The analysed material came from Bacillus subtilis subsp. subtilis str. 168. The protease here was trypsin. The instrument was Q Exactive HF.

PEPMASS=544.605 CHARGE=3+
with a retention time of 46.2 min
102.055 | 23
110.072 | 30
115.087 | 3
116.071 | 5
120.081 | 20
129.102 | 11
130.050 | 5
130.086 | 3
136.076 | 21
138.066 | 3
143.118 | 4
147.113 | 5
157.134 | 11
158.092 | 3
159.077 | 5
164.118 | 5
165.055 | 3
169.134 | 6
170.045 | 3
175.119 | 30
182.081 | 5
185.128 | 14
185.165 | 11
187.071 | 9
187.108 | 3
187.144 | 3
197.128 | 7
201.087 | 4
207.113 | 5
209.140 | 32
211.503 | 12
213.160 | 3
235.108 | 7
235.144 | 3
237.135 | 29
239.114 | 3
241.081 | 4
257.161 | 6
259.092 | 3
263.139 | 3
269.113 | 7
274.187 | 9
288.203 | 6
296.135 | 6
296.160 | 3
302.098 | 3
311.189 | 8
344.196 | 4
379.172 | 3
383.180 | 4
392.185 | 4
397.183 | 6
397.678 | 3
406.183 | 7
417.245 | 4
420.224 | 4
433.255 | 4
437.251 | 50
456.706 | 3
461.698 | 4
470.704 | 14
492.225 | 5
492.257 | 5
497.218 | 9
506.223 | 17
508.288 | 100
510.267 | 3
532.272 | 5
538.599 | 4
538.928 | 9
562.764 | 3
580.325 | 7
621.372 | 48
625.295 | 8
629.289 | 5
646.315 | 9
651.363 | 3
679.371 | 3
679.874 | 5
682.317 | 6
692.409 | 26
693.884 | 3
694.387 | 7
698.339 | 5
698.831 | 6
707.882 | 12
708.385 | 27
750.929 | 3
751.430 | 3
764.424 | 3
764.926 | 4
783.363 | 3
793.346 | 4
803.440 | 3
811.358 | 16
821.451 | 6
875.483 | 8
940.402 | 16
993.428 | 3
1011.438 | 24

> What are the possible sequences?
GTHTLDGEEALAYVR
Confidence: 99%
Competing matches: -

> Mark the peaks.
175.119 y1 | 274.187 y2 | 437.251 y3 | 508.288 y4 | 621.372 y5 | 311.189 y5^2 | 692.409 y6 | 821.451 y7 | 159.077 b2 | 296.135 b3 | 397.183 b4 | 510.267 b5 | 625.295 b6 | 682.317 b7 | 811.358 b8 | 406.183 b8^2 | 940.402 b9 | 470.704 b9^2 | 1011.438 b10 | 506.223 b10^2 | 562.764 b11^2 | 158.092 y1-17 | 257.161 y2-17 | 420.224 y3-17 | 803.440 y7-18 | 379.172 b4-18 | 492.257 b5-18 | 793.346 b8-18 | 461.698 b9-18^2 | 993.428 b10-18 | 497.218 b10-18^2 | 783.363 a8 | 538.599 precursor-18^3 | 538.928 precursor-17^3 | 157.134 int. AL-28 | 185.128 int. AL | 187.071 int. GE | 201.087 int. EA | 207.113 int. AY-28 | 235.108 int. AY | 235.144 int. YV-28 | 239.114 int. TH | 241.081 int. EE-18 | 259.092 int. EE | 263.139 int. YV | 302.098 int. DGE | 102.055 Imm-E | 110.072 Imm-H | 136.076 Imm-Y

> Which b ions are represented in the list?
b2, b3, b4, b5, b6, b7, b8, b9, b10 and b11.

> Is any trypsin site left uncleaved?
Count: 0.

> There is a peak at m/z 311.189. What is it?
What appears at m/z 311.189 is y5^2, namely the last 5 residues (LAYVR), charge 2+.

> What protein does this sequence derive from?
Polyisoprenyl-teichoic acid--peptidoglycan teichoic acid transferase TagT (tagT, Q7WY78), residues 203 to 217.